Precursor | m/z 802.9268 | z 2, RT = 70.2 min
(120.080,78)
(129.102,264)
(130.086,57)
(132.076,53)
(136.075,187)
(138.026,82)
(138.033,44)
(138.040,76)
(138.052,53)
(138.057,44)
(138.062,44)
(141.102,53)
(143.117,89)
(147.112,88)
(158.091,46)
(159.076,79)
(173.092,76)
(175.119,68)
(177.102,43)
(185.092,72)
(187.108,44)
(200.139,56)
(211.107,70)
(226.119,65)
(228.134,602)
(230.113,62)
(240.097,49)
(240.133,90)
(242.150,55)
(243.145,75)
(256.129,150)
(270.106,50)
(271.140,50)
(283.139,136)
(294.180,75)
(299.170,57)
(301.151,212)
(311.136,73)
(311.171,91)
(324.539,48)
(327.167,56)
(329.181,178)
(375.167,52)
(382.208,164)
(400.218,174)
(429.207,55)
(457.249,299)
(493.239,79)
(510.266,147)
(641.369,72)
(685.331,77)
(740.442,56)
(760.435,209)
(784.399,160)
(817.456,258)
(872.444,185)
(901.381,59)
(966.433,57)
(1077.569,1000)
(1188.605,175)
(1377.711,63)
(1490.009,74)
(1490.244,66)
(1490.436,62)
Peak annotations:
m/z 147.112: y1
m/z 294.180: y2
m/z 760.435: y8
m/z 817.456: y9
m/z 1077.569: y11
m/z 1377.711: y14
m/z 228.134: b2
m/z 329.181: b3
m/z 400.218: b4
m/z 129.102: y1-H2O
m/z 130.086: y1-NH3
m/z 1188.605: y12-NH3
m/z 211.107: b2-NH3
m/z 311.171: b3-H2O
m/z 382.208: b4-H2O
m/z 510.266: b5-H2O
m/z 200.139: a2
m/z 173.092: int(TA)
m/z 226.119: int(QP)
m/z 230.113: int(QT)
m/z 271.140: int(GGGV)
m/z 283.139: int(QTA-H2O)
m/z 301.151: int(QTA)
m/z 375.167: int(YGPG)
m/z 429.207: int(QTAQ)
m/z 120.080: F immonium
m/z 136.075: Y immonium
Peptide: VQTAQPYGPGGGVVFK - 99%
Modifications: none | Precursor mass error: +2.0 ppm | Explained intensity: 62% | Backbone bonds with an ion: 8 of 15 | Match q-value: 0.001

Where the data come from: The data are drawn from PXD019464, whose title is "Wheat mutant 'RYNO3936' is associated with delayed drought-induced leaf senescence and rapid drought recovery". Sample from Triticum aestivum. Wheat mutant RYNO3936 and its wild-type parent Tugela DN were subjected to water deficit stress and re-watering. Leaf proteomes were compared over time (day 0, 7, 14, 21) by iTRAQ LC-MS. Conditions of this sample: material: leaf. Enzyme: trypsin. The measurements were made on Orbitrap Fusion.